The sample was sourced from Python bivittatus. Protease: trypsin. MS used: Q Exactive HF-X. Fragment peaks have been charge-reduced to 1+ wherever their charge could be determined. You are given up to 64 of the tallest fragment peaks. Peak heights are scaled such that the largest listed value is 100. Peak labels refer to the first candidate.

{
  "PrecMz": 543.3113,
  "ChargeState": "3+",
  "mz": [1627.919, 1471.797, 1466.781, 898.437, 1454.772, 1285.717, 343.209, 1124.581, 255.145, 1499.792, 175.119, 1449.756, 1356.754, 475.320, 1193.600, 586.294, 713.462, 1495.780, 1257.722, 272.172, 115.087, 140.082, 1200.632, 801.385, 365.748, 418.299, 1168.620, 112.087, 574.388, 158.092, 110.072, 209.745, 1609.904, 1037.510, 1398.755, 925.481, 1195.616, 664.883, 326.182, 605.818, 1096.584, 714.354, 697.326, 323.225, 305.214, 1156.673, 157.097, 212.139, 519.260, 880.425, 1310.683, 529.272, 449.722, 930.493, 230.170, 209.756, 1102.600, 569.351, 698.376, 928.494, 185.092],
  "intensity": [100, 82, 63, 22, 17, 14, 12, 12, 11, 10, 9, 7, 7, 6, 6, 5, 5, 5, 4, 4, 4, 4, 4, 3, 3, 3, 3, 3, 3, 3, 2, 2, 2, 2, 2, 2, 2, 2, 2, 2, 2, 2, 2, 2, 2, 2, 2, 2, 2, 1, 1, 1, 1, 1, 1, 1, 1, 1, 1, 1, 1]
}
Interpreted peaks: 175.119 [y1]; 272.172 [y2]; 343.209 [y3]; 529.272 [y5]; 586.294 [y6]; 714.354 [y7]; 801.385 [y8]; 898.437 [y9]; 449.722 [y9^2]; 605.818 [y12^2]; 418.299 [b1]; 475.320 [b2]; 574.388 [b3]; 365.748 [b4^2]; 1156.673 [b9]; 1285.717 [b10]; 1356.754 [b11]; 158.092 [y1-NH3]; 255.145 [y2-NH3]; 326.182 [y3-NH3]; 697.326 [y7-NH3]; 880.425 [y9-H2O]; 1037.510 [y10-NH3]; 519.260 [y10-NH3^2]; 1193.600 [y12-NH3]; 713.462 [b4-NH3]; 1257.722 [a10]; 1627.919 [p]; 112.087 [Imm-R-NH3]; 305.214 [tag ion]
Potential peptides: {"[+304.2071]-LGVRPSQGGEAPR": 0.99}
PTMs: a TMTpro tag on the N-terminus
Elemental formula: C63[13C]7H119N21[15N]2O21
Theoretical neutral mass: 1626.9126 Da
Cleavages seen: 12 of 12
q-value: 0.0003
Protein: Fibronectin (FN1, A0A9F5IAW4)
Species: Python bivittatus